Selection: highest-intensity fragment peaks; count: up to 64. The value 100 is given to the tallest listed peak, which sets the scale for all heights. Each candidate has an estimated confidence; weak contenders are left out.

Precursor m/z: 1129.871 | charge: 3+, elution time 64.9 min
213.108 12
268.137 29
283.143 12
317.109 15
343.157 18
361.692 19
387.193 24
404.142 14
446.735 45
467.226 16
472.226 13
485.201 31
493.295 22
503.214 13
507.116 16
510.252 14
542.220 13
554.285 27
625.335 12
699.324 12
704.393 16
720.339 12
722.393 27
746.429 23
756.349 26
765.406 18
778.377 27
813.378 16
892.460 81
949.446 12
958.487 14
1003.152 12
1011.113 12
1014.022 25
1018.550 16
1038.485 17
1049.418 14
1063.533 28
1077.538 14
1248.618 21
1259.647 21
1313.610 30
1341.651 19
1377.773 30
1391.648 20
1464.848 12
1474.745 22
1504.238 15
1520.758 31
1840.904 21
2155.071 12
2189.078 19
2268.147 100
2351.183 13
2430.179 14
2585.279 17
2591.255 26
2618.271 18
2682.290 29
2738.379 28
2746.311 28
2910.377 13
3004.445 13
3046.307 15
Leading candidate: unidentified

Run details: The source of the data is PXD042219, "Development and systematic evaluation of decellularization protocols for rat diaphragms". The origin of the sample is Rattus norvegicus. The protease used was trypsin. MS instrument: impact II.